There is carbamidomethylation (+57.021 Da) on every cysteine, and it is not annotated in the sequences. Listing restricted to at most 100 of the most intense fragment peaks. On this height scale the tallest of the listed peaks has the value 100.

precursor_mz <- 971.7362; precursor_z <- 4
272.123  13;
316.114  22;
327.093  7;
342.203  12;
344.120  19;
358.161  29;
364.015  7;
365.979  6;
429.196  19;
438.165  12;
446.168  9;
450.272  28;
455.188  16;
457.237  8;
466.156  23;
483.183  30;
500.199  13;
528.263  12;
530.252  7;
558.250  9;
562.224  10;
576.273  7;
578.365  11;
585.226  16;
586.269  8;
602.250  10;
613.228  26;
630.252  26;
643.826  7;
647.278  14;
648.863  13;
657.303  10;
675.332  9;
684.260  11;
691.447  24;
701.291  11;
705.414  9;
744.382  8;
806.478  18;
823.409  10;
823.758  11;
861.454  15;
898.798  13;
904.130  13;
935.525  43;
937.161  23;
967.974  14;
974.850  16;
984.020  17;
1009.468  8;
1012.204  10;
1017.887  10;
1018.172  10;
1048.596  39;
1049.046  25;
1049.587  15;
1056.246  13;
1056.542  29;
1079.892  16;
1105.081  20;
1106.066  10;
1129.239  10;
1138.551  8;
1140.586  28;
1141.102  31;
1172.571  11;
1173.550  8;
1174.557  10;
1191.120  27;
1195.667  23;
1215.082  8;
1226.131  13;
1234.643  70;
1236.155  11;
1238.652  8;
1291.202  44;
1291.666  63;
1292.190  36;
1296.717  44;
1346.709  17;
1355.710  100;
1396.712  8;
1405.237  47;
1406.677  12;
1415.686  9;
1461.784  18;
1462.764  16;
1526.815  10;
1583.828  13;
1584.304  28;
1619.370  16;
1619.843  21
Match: GVDNNFADELVELSTALEHQEYITFLEDLKGFVK (confident, 99%)
PTMs: none; Molecular formula: C176H267N41O58; Calculated mass: 3882.9204 Da; Precursor mass error: -1.2 ppm; Backbone bonds with an ion: 22 of 33; Measured neutral mass: 3882.916 Da; Stretches of unproven order: G1-D3, N4-F6, L17-E18, H19-Y22, G31-K34
Identified fragments: 450.27: y4; 578.37: y5; 691.45: y6; 806.48: y7; 935.53: y8; 1048.60: y9; 1195.67: y10; 1296.72: y11; 648.86: y11++; 705.41: y12++; 984.02: y16++; 1105.08: y18++; 1140.59: y19++; 1191.12: y20++; 1234.64: y21++; 1291.20: y22++; 1355.71: y23++; 904.13: y23+++; 1405.24: y24++; 937.16: y24+++; 1461.78: y25++; 974.85: y25+++; 1017.89: y26+++; 1583.83: y27++; 1079.89: y28+++; 272.12: b3; 647.28: b6; 1174.56: b11; 1226.13: y21-NH3++; 1346.71: y23-H2O++; 1396.71: y24-NH3++; 483.18: b5-NH3; 630.25: b6-NH3; 701.29: b7-NH3; 316.11: internal ADE; 342.20: internal ELV; 344.12: internal DNN; 358.16: internal DEL; 429.20: internal ADEL

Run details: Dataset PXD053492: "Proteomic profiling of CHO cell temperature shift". The sample was taken from Cricetulus griseus. Recorded for this sample: strain: CHO-K1 (monoclonal antibody producing); material: cells; medium: SFM-II; treatment: 37 °C (no shift). Proteins were proteolysed with trypsin. Measured on Orbitrap Eclipse (HCD).